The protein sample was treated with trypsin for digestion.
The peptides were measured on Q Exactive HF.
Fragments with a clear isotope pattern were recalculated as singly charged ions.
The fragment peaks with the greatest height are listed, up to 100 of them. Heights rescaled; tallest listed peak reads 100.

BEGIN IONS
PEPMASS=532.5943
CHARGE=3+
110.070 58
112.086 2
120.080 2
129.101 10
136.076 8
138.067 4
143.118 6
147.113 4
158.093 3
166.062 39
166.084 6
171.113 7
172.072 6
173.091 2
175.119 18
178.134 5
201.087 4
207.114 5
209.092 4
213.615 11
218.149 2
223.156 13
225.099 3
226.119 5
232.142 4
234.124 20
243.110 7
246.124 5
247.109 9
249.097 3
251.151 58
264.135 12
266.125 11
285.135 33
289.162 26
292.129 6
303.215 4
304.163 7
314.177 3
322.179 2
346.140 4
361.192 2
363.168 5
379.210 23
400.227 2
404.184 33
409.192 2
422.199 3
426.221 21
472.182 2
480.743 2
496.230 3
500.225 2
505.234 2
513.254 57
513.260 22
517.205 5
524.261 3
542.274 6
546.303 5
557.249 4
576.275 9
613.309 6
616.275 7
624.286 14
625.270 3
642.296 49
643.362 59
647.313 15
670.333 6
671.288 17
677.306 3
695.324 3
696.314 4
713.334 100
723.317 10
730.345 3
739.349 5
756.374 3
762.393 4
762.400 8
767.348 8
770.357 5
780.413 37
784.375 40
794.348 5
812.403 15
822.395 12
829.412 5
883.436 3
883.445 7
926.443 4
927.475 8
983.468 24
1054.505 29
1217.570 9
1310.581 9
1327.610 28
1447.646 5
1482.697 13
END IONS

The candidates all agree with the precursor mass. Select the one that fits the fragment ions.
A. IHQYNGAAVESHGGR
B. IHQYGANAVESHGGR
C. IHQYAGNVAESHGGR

Final answer: C, IHQYAGNVAESHGGR. Match counts for b and y ions: 17 for A, 17 for B and 21 for C.

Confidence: 99%
What each peak is: y1 at 175.119, y2 at 232.142, y3 at 289.162, y4 at 426.221, y4++ at 213.615, y5 at 513.254, y6 at 642.296, y7 at 713.334, y8 at 812.403, y9 at 926.443, y10 at 983.468, y11 at 1054.505, y12 at 1217.570, y14 at 1482.697, b2 at 251.151, b3 at 379.210, b4 at 542.274, b5 at 613.309, b6 at 670.333, b7 at 784.375, b8 at 883.445, y1-NH3 at 158.093, y4-NH3 at 409.192, y5-NH3 at 496.230, y6-H2O at 624.286, y6-NH3 at 625.270, y7-H2O at 695.324, y7-NH3 at 696.314, y13-H2O at 1327.610, b4-H2O at 524.261, b7-NH3 at 767.348, a2 at 223.156, internal VA-CO at 143.118, internal VA at 171.113, internal GN at 172.072, internal AE-CO at 173.091, internal AE at 201.087, internal SH at 225.099, internal AGN at 243.110, internal QY-CO at 264.135, internal HQ at 266.125, internal QY at 292.129, internal QYA at 363.168, internal HQYA at 500.225, immonium H at 110.070, immonium R-NH3 at 112.086, immonium Y at 136.076